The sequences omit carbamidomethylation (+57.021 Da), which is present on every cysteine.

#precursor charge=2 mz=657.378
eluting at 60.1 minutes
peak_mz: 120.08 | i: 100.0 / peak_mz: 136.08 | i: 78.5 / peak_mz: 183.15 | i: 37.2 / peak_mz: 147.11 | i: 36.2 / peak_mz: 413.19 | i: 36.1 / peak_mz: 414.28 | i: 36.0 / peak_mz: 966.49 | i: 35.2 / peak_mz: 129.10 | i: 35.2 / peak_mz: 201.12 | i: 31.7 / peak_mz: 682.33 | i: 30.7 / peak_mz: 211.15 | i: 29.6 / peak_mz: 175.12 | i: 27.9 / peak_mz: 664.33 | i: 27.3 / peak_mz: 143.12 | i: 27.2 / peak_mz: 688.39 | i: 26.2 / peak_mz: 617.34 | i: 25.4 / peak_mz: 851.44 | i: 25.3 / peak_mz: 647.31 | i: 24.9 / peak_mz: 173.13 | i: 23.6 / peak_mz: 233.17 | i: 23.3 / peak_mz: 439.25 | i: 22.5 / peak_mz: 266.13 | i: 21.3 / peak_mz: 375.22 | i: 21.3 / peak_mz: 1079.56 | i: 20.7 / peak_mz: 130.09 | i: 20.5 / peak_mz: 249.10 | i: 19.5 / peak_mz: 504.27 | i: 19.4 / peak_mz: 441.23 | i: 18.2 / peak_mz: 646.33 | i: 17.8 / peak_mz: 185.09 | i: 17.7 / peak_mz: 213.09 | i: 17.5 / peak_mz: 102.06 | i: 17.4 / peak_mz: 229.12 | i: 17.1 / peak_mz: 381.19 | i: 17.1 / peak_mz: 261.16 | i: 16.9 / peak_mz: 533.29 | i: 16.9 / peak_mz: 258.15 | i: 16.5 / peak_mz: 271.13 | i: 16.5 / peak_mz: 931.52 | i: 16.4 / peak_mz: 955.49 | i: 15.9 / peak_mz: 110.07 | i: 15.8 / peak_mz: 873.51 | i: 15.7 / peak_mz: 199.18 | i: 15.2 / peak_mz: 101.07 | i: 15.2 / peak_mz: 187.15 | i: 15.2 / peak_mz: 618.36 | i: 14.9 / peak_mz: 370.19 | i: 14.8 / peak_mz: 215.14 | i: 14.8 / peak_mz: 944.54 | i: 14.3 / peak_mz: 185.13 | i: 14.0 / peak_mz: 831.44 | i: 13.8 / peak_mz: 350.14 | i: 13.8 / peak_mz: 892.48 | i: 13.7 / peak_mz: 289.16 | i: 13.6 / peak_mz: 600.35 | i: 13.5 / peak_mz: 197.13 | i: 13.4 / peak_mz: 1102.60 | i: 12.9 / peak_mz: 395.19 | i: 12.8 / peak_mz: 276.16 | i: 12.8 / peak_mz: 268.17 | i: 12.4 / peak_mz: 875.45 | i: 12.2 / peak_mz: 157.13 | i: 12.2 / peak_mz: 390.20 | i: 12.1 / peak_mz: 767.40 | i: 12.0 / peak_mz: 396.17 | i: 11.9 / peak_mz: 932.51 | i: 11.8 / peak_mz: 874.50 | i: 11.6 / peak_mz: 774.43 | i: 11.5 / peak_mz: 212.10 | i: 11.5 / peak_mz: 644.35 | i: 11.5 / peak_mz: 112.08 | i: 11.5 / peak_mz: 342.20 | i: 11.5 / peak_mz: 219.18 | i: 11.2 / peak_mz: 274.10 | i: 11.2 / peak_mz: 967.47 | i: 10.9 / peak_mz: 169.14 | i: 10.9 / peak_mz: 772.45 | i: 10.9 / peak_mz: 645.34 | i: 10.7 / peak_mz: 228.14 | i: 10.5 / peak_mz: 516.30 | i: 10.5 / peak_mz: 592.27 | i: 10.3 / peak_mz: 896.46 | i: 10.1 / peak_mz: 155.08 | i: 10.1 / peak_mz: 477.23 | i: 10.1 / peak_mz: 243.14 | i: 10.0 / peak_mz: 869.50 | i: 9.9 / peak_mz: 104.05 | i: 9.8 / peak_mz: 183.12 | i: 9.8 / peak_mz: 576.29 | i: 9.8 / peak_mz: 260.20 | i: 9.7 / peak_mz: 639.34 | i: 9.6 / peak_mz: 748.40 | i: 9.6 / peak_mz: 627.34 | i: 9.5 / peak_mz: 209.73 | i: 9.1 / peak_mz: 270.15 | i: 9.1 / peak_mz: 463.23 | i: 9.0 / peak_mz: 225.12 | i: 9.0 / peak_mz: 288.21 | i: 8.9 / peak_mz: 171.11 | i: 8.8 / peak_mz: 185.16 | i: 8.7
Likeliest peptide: [Formyl]-LEVAVLQESVAK
Match confidence: 40%
Next best: another sequence or form (confidence 60%)
Neutral mass: 1312.741 Da
Marked peaks:
y1: 147.11
y5: 533.29
y7: 774.43
y8: 873.51
y9: 944.54
b2: 271.13
b3: 370.19
b4: 441.23
y1-H2O: 129.10
y1-NH3: 130.09
y2-NH3: 201.12
b8-H2O: 892.48
b10-NH3: 1079.56
a2: 243.14
a3: 342.20
Imm-Q: 101.07
Imm-E: 102.06

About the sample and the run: Sample species: Homo sapiens. Sample conditions: material: kidney biopsy, formalin-fixed paraffin-embedded; clinical group: focal segmental glomerulosclerosis (children). The digesting enzyme was trypsin. Setup: Q Exactive HF, HCD.